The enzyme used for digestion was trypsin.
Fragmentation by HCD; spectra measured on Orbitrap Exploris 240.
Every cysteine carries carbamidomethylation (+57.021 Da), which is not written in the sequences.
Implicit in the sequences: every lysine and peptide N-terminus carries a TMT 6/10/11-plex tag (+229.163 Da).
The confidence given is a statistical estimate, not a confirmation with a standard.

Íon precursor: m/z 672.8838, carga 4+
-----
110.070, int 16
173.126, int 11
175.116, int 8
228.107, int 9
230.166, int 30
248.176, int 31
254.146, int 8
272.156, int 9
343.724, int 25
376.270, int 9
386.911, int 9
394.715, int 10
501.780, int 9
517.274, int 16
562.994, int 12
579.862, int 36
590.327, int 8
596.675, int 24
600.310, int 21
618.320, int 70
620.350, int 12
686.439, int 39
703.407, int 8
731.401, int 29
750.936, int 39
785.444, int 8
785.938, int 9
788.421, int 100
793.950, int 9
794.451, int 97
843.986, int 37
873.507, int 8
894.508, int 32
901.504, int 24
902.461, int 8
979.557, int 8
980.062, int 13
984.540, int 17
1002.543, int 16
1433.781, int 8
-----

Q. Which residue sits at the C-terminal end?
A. It is arginine (R).

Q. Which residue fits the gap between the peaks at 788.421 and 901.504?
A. The residue matching the gap of 113.083 is leucine or isoleucine (L/I), residue mass 113.084.

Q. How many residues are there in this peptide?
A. The peptide has 20 residues.

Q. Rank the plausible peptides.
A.
1) EGTTLGLTVSGGIDKDGKPR [0.99]

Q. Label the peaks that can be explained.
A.
| m/z | ion |
|---|---|
| 175.12 | y1 |
| 230.17 | tag ion |
| 254.15 | int TLG-H2O |
| 272.16 | int TLG |
| 343.72 | y4++ |
| 386.91 | y6+++ |
| 517.27 | b3 |
| 562.99 | y12+++ |
| 579.86 | y6++ |
| 590.33 | a4 |
| 596.68 | y13+++ |
| 600.31 | b4-H2O |
| 618.32 | b4 |
| 686.44 | y4 |
| 703.41 | a5 |
| 731.40 | b5 |
| 750.94 | y10++ |
| 785.44 | y11-H2O++ |
| 785.94 | y11-NH3++ |
| 788.42 | b6 |
| 794.45 | y11++ |
| 843.99 | y12++ |
| 873.51 | a7 |
| 894.51 | y13++ |
| 901.50 | b7 |
| 979.56 | y15++ |
| 980.06 | y15++ iso1 |
| 984.54 | b8-H2O |
| 1002.54 | b8 |

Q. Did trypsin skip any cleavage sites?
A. Missed cleavage count: 1; located after K15.

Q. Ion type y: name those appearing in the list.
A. y1, y4, y6, y10, y11, y12, y13 and y15.

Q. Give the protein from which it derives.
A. Glutamate receptor-interacting protein 1 (Grip1, Q925T6), residues 60 to 79.

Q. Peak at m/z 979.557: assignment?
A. The peak at m/z 979.557 comes from y15++, that is, the last 15 residues (GLTVSGGIDKDGKPR), charge 2+.